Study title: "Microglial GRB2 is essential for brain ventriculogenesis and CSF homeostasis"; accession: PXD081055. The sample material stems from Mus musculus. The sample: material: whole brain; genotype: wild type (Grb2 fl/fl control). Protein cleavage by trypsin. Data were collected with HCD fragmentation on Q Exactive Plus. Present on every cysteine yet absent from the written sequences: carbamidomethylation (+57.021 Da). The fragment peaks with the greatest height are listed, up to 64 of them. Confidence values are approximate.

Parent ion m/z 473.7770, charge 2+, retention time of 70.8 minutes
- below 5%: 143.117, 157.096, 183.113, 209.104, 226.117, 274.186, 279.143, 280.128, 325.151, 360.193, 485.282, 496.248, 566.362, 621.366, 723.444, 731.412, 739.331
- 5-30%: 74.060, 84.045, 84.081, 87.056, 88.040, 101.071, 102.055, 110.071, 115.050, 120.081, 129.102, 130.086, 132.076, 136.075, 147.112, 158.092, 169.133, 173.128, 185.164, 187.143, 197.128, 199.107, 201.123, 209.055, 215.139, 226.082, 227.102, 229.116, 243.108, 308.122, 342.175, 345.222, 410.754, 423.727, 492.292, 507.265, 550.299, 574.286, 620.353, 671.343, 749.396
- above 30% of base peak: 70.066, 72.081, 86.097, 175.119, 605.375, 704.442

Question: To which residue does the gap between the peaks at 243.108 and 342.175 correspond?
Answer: A residue mass of 99.068, that of valine (V), matches the observed gap of 99.067.

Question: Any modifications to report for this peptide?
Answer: No, none to report.

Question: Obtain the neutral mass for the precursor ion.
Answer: From (m/z − 1.00728) × 2 we get 945.539 Da.

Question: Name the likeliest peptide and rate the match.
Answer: NQVIFAVR
Chance of being right: 0.99

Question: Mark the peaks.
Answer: {"72.081": "imm V", "84.045": "imm Q-NH3", "86.097": "imm L/I", "87.056": "a1", "101.071": "imm Q", "120.081": "imm F", "158.092": "y1-NH3", "175.119": "y1", "226.082": "b2-NH3", "243.108": "b2", "274.186": "y2", "325.151": "b3-NH3", "342.175": "b3", "345.222": "y3", "492.292": "y4", "605.375": "y5", "704.442": "y6"}

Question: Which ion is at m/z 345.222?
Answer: m/z 345.222 is labelled y3, which refers to the last 3 residues (AVR), charge 1+.

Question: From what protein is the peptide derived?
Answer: Molybdopterin synthase sulfur carrier subunit (Mocs2, Q9Z224), residues 53 to 60.

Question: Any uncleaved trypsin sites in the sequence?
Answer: No, none.

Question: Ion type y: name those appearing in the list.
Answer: y1, y2, y3, y4, y5 and y6.